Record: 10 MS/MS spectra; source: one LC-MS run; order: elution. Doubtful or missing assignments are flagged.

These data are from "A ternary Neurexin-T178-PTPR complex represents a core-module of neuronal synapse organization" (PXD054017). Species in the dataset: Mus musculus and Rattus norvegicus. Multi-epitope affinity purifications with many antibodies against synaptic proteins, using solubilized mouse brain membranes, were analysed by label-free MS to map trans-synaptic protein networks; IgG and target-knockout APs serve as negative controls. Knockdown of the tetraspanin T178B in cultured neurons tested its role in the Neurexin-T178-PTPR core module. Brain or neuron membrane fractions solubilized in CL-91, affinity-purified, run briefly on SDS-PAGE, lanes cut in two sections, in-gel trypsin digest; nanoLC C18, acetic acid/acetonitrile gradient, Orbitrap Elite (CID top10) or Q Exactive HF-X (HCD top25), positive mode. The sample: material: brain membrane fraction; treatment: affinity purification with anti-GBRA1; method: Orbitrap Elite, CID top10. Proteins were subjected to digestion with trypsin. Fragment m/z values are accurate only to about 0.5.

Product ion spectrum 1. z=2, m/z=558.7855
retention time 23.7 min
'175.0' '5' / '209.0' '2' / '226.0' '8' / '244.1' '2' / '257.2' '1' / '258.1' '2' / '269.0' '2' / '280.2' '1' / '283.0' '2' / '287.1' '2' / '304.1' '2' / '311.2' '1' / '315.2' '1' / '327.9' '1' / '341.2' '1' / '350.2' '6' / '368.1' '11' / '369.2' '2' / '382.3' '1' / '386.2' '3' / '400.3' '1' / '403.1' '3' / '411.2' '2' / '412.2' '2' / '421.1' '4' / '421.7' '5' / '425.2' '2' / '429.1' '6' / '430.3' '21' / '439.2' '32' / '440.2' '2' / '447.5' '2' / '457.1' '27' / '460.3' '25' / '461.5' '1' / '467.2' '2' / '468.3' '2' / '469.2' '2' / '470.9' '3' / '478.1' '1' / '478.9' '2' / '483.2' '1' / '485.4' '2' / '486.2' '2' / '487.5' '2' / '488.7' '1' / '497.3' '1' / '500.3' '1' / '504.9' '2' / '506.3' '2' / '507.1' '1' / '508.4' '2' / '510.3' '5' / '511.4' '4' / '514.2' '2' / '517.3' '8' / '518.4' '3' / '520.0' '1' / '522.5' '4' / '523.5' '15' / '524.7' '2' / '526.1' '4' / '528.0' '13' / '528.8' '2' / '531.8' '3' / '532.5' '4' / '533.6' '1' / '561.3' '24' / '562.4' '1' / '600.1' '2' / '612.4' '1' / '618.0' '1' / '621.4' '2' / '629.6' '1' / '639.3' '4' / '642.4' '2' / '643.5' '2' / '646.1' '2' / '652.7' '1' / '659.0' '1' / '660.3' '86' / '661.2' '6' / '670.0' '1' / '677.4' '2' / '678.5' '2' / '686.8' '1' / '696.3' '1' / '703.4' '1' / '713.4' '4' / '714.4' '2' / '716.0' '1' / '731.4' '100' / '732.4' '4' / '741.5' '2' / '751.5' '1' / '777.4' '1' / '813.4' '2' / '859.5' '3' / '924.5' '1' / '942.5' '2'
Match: (fo)-GGDKAVTGVER
ID confidence: fairly high
Next best: -
Theoretical neutral mass: 1115.5571 Da
Measured neutral mass: 1115.556 Da
Assigned peaks:
- y1, 175.0
- b4-H2O, 368.1
- b4-H2O iso1, 369.2
- y3, 403.1
- y8++, 430.3
- b5-H2O, 439.2
- b5-H2O iso1, 440.2
- b5, 457.1
- y4, 460.3
- y5, 561.3
- y5 iso1, 562.4
- b7-H2O, 639.3
- y6, 660.3
- y6 iso1, 661.2
- y7-H2O, 713.4
- y7, 731.4
- y7 iso1, 732.4
- y8, 859.5

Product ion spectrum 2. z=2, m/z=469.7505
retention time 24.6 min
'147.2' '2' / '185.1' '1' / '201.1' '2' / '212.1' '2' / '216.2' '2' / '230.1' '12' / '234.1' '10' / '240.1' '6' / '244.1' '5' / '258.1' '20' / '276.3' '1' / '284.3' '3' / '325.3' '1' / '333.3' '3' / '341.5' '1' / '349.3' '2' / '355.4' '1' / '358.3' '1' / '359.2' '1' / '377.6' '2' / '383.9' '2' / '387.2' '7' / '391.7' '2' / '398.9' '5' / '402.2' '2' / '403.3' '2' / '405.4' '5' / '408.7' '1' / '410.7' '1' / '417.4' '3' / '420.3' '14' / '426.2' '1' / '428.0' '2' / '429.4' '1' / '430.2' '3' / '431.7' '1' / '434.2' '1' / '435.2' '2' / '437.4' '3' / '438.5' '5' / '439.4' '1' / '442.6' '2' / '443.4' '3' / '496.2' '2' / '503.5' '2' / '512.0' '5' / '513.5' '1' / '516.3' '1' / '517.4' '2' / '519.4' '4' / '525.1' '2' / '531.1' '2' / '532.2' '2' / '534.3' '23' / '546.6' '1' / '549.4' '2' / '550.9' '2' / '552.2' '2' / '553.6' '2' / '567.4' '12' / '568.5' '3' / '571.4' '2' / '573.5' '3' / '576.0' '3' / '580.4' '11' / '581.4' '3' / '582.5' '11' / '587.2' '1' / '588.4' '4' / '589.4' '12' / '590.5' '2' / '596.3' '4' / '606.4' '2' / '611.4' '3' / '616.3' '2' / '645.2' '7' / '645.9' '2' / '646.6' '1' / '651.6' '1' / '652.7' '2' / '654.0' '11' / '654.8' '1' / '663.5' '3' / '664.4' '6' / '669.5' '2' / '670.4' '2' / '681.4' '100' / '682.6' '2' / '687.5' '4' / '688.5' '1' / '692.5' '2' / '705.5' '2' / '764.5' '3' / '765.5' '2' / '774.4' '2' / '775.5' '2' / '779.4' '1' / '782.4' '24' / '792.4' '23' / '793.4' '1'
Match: (fo)-KTFNSVSK
ID confidence: medium
Next best: K(fo)TFNSVSK [very low]
Localization is not certain.
Measured neutral mass: 937.486 Da
Assigned peaks for the first candidate:
- y2-H2O, 216.2
- a2, 230.1
- y2, 234.1
- b2-H2O, 240.1
- b2, 258.1
- y3, 333.3
- b3-H2O, 387.2
- y4-H2O, 402.2
- b3, 405.4
- y4, 420.3
- b4, 519.4
- y5, 534.3
- b5-H2O, 588.4
- b5, 606.4
- y6-H2O, 663.5
- y6-NH3, 664.4
- y6, 681.4
- y6 iso1, 682.6
- b6-H2O, 687.5
- b6-H2O iso1, 688.5
- b6, 705.5
- b7-H2O, 774.4
- y7, 782.4
- b7, 792.4
- b7 iso1, 793.4

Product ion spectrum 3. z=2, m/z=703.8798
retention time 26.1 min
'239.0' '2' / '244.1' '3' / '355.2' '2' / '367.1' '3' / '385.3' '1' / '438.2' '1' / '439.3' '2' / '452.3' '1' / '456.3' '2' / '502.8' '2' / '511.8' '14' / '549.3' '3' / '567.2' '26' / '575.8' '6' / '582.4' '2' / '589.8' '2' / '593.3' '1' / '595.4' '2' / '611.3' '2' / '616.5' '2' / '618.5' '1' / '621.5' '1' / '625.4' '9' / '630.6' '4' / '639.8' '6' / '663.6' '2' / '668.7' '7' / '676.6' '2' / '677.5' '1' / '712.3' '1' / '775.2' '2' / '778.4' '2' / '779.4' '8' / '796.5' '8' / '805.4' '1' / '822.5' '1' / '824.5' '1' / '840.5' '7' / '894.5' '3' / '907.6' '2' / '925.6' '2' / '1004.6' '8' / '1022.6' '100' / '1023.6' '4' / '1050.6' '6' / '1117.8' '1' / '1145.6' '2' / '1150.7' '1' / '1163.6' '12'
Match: (fo)-EVKPETKPPEPK
ID confidence: fairly high
Next best: -
Theoretical neutral mass: 1405.7453 Da
Measured neutral mass: 1405.745 Da
Assigned peaks:
- y2, 244.1
- b3-H2O, 367.1
- y9-H2O++, 502.8
- y9++, 511.8
- y5-H2O, 549.3
- y5, 567.2
- y10++, 575.8
- y11++, 625.4
- y7-NH3, 779.4
- y7, 796.5
- b7, 840.5
- y8, 925.6
- y9-H2O, 1004.6
- y9, 1022.6
- y9 iso1, 1023.6
- b10, 1163.6

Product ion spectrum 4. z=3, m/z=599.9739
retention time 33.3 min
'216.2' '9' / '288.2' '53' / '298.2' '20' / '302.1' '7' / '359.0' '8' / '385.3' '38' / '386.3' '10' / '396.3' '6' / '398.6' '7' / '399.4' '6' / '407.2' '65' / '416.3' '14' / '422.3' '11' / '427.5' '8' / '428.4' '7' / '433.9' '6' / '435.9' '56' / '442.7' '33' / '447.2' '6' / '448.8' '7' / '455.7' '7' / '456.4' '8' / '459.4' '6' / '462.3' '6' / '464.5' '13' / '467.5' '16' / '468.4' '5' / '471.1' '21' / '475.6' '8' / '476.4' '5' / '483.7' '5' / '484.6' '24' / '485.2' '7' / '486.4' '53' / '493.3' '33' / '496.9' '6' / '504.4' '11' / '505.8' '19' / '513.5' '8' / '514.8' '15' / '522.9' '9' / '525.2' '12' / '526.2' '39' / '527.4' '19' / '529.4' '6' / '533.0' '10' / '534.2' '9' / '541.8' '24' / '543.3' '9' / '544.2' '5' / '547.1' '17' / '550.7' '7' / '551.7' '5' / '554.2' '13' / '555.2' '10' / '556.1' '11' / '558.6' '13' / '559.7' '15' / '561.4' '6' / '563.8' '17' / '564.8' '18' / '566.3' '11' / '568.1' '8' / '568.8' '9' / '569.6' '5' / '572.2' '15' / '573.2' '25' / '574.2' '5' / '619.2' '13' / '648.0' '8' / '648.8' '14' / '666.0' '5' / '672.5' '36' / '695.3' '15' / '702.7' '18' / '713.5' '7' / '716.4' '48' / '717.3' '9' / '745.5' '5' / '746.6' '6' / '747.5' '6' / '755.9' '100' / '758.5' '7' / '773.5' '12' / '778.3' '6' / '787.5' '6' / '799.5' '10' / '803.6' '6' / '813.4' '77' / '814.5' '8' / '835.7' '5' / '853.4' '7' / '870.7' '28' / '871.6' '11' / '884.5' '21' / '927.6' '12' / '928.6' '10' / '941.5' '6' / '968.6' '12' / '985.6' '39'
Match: KRD(cam)EATLNPPDTDIR
ID confidence: very low
Next best: KRDE(cam)ATLNPPDTDIR [very low]; (cam)-KRDEATLNPPDTDIR [very low]; K(cam)RDEATLNPPDTDIR [very low]
Localization is not certain.
Measured neutral mass: 1796.900 Da
Assigned peaks for the first candidate:
- y2, 288.2
- y7++, 407.2
- y8++, 464.5
- b8++, 493.3
- y4, 504.4
- b9++, 541.8
- y5, 619.2
- b11++, 648.0
- y6, 716.4
- y6 iso1, 717.3
- b13++, 755.9
- b6, 758.5
- y7, 813.4
- y7 iso1, 814.5
- y14++, 835.7
- y8, 927.6
- b8, 985.6

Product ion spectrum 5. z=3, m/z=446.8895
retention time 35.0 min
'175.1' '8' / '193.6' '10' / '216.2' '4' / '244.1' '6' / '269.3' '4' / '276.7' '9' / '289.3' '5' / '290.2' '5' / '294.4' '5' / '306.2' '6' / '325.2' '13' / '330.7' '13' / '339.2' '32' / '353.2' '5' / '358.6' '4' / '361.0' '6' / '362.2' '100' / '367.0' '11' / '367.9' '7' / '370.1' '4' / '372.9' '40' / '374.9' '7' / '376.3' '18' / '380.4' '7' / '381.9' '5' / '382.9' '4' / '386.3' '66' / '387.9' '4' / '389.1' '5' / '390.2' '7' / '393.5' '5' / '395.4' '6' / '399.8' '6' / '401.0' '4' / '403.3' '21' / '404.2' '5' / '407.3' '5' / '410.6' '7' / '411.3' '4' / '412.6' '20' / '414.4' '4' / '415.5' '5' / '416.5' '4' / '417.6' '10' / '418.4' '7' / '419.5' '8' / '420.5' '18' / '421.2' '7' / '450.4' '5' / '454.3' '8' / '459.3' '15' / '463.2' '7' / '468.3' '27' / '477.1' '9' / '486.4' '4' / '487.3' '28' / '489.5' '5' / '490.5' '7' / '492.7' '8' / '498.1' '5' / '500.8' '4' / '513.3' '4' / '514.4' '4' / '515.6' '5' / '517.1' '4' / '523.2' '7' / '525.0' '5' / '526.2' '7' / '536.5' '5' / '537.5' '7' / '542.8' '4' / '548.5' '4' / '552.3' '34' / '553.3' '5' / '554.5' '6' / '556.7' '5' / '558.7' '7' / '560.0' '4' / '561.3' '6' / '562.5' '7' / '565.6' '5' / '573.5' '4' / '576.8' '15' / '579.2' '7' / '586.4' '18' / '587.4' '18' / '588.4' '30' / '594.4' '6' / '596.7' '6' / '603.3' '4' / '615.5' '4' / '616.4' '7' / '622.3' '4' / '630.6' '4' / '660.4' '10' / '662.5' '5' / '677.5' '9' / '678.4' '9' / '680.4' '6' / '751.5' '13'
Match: ADAH(cam)WITTPNR
ID confidence: low
Next best: -
Measured neutral mass: 1337.647 Da
Assigned peaks:
- y1, 175.1
- y3++, 193.6
- y2, 289.3
- b6++, 376.3
- y3, 386.3
- b8-H2O++, 468.3
- y4, 487.3
- y9++, 576.8
- y5, 588.4
- b6, 751.5

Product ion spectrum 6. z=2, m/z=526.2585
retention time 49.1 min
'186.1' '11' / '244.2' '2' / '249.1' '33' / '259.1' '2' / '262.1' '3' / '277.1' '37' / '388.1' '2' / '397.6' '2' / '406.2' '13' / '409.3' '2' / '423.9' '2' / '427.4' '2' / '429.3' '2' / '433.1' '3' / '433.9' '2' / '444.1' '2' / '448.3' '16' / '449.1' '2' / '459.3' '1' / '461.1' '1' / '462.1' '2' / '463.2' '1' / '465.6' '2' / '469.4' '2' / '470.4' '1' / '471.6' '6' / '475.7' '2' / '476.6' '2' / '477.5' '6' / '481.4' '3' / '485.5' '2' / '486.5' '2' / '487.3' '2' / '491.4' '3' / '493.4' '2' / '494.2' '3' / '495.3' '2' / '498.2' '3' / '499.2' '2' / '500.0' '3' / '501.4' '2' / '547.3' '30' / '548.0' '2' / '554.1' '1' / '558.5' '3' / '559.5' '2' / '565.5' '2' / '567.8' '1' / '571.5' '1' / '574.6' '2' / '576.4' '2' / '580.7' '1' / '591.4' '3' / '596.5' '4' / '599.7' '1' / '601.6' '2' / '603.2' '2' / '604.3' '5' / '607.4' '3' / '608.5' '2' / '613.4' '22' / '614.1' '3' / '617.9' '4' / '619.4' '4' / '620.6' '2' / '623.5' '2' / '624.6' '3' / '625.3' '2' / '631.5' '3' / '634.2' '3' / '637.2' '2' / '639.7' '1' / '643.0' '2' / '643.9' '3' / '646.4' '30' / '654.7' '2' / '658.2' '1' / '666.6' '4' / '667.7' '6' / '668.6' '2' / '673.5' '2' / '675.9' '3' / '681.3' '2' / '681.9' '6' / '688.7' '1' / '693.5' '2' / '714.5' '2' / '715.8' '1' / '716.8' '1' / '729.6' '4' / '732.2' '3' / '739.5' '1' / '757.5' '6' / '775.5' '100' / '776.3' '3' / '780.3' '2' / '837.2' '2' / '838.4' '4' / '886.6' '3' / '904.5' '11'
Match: FEEVVWS(fo)K
ID confidence: fairly high
Next best: -
Theoretical neutral mass: 1050.5022 Da
Measured neutral mass: 1050.502 Da
Assigned peaks:
- a2, 249.1
- b2-H2O, 259.1
- b2, 277.1
- b3, 406.2
- y3, 448.3
- y3 iso1, 449.1
- b4-H2O, 487.3
- y4, 547.3
- b5, 604.3
- y5, 646.4
- y6-H2O, 757.5
- y6, 775.5
- y6 iso1, 776.3
- y7-H2O, 886.6
- y7, 904.5

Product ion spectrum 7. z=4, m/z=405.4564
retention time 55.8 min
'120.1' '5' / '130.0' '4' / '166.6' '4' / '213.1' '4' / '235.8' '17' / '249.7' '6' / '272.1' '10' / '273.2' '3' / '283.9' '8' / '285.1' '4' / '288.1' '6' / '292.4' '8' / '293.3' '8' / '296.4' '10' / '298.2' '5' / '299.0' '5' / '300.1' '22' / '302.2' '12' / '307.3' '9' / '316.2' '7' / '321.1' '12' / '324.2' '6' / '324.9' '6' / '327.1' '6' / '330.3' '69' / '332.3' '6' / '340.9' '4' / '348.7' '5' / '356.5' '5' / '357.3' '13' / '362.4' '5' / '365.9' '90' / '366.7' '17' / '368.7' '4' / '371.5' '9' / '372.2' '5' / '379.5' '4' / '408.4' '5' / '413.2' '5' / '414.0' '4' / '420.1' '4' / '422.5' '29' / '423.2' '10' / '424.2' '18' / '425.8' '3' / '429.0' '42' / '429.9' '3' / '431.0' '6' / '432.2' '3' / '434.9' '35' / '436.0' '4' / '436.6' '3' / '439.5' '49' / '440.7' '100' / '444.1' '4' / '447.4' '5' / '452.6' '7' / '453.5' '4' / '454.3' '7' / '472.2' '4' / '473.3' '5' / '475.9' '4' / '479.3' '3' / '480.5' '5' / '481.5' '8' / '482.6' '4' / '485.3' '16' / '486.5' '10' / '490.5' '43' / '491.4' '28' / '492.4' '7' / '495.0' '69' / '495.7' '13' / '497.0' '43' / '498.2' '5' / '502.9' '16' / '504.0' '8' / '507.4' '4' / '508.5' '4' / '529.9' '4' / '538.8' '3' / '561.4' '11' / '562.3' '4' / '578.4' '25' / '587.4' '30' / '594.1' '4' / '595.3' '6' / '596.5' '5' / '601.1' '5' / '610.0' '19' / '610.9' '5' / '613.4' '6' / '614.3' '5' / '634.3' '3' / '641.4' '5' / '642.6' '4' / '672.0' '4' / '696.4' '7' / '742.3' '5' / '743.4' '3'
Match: IWTPDT(fo)FFHNGKK
ID confidence: fairly high
Next best: -
Theoretical neutral mass: 1617.7940 Da
Measured neutral mass: 1617.796 Da
Assigned peaks:
- F immonium, 120.1
- a2, 272.1
- b2, 300.1
- y3, 332.3
- y6++, 365.9
- y7++, 439.5
- y11+++, 440.7
- y12+++, 502.9
- y9++, 561.4
- b9-H2O++, 578.4
- b9++, 587.4
- y10++, 610.0
- b6, 742.3

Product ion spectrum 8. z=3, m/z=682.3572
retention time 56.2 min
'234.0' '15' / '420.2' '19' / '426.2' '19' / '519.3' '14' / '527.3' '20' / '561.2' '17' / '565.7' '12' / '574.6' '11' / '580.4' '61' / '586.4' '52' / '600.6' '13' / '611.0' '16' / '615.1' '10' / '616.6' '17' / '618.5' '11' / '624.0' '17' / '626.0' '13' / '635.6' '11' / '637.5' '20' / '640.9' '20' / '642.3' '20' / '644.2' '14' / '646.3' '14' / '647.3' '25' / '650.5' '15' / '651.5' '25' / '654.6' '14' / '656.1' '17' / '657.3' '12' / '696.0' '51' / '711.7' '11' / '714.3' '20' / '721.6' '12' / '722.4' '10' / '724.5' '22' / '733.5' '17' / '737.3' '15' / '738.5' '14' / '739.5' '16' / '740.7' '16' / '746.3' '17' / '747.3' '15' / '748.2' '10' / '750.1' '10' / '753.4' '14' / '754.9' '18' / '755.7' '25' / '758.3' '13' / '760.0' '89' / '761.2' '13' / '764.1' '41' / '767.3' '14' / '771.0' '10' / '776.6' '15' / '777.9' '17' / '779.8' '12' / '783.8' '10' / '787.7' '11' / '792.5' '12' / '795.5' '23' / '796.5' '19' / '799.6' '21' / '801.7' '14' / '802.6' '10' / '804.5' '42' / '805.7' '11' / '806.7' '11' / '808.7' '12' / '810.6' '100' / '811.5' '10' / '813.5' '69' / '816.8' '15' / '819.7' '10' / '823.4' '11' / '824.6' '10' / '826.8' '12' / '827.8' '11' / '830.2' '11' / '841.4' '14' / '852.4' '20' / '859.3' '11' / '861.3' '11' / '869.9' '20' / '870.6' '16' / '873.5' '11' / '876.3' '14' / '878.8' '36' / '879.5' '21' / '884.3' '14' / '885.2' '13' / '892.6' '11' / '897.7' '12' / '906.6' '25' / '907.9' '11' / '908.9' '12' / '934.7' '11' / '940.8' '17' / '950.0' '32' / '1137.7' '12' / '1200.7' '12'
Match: (fo)-FIHTKPNRFEEVVWSK
ID confidence: fairly high
Next best: -
Theoretical neutral mass: 2044.0530 Da
Measured neutral mass: 2044.050 Da
Assigned peaks:
- y2, 234.0
- y3, 420.2
- b3, 426.2
- y4, 519.3
- b4, 527.3
- y14+++, 586.4
- y5, 618.5
- y10++, 647.3
- y11++, 696.0
- b11++, 714.3
- y12++, 760.0
- b12++, 764.1
- b13-H2O++, 804.5
- y13++, 810.6
- b13++, 813.5
- y7, 876.3
- y14++, 878.8
- b14++, 906.6
- b15++, 950.0

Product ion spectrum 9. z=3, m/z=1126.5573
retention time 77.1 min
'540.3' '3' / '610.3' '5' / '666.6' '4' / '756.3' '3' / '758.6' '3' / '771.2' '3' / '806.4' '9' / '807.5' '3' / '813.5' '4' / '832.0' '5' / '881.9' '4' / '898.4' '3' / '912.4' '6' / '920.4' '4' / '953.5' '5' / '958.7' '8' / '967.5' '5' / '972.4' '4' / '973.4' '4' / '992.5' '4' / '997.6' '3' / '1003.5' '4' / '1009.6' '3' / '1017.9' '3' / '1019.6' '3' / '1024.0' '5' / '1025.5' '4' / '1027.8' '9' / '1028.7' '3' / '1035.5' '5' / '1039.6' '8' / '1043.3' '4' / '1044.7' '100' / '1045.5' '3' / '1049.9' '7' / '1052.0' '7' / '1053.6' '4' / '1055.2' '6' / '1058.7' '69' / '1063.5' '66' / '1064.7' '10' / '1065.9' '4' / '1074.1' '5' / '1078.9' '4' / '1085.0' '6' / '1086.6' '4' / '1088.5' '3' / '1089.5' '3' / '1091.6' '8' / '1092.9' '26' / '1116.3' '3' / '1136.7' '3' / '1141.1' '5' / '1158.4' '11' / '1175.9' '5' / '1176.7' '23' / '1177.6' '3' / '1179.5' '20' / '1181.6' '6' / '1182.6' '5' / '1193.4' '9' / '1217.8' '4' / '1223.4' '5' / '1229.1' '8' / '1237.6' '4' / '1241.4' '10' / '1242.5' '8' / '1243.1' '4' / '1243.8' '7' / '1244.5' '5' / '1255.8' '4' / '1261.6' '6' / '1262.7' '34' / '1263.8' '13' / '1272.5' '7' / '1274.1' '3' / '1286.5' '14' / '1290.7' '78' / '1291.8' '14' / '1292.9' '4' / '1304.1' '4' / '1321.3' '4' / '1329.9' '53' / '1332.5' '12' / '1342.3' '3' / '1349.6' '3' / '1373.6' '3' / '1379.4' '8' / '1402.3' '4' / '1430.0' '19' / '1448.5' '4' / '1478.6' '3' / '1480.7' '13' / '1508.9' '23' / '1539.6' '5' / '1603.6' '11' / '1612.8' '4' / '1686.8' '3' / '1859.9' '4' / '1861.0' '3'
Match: not identified
Measured neutral mass: 3376.650 Da

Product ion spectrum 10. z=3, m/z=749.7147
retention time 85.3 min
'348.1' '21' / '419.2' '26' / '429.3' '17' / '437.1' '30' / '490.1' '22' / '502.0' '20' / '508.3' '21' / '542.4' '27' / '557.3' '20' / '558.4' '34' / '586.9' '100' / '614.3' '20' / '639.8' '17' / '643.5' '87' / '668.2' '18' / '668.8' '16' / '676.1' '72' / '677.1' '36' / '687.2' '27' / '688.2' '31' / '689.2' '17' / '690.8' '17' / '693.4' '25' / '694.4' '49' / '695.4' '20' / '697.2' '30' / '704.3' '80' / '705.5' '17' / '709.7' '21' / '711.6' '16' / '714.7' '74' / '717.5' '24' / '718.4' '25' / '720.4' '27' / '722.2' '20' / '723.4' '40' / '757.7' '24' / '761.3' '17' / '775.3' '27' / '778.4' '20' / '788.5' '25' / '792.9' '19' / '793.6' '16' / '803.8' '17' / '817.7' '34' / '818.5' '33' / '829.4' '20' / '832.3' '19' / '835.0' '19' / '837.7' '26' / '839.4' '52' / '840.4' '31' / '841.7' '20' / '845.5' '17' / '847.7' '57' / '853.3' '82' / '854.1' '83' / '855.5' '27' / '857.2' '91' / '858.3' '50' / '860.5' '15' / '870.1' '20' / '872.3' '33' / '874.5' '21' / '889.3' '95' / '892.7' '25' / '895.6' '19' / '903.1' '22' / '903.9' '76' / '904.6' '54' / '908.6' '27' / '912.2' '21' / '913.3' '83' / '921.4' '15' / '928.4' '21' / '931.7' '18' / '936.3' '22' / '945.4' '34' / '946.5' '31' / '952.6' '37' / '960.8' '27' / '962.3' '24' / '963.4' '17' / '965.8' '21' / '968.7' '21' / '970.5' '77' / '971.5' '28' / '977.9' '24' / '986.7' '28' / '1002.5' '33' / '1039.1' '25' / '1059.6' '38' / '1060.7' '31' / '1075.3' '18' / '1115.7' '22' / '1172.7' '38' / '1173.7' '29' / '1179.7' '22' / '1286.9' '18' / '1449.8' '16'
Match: AVFPAAFAAVNIIYWAAYTM(cam)
ID confidence: low
Next best: -
Measured neutral mass: 2246.122 Da
Assigned peaks:
- y4, 542.4
- b6, 557.3
- b12++, 586.9
- b13++, 643.5
- b7, 704.3
- b7 iso1, 705.5
- b8, 775.3
- b16++, 853.3
- b17++, 889.3
- b10, 945.4
- y7, 962.3
- y7 iso1, 963.4
- b18++, 970.5
- b11, 1059.6
- b11 iso1, 1060.7
- y8, 1075.3
- b12, 1172.7
- b12 iso1, 1173.7